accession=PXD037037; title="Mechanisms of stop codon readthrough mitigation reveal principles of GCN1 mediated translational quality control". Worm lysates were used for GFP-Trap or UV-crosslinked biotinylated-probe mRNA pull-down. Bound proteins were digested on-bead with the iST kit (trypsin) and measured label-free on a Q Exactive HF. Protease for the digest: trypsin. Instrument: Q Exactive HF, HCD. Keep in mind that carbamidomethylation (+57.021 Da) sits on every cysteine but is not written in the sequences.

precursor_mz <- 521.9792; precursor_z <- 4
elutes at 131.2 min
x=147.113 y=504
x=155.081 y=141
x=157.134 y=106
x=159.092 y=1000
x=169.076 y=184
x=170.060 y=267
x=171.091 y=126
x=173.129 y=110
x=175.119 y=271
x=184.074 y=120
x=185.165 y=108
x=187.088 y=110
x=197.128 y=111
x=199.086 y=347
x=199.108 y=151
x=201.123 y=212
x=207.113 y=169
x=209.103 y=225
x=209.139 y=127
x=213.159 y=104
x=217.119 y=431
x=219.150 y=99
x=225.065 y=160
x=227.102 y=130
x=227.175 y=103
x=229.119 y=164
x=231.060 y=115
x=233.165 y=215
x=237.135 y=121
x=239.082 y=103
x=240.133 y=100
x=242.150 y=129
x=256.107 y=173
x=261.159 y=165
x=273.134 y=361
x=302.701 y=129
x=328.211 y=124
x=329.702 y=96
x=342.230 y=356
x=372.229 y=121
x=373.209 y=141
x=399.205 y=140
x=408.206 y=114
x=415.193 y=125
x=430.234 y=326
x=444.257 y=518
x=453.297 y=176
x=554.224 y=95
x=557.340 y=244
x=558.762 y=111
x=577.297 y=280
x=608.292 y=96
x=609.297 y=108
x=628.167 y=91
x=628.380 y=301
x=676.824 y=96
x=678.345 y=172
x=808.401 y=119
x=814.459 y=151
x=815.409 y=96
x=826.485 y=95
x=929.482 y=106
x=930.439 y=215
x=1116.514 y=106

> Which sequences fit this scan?
#1 NWDDMAHVWDHTFGPEK, probability 99%

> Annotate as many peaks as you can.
{"147.113": "y_1", "159.092": "immonium W", "273.134": "a_2", "373.209": "y_3", "399.205": "y_7-H2O++", "408.206": "y_7++", "430.234": "y_4", "558.762": "y_9++", "577.297": "y_5", "608.292": "y_10++", "676.824": "y_11++", "678.345": "y_6", "815.409": "y_7", "930.439": "y_8", "1116.514": "y_9"}

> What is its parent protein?
Actin-related protein 2 (arx-2, P53489, Caenorhabditis elegans), residues 81 to 97.

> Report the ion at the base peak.
It is immonium W at m/z 159.092: the immonium ion of tryptophan.

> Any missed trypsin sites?
No missed cleavages.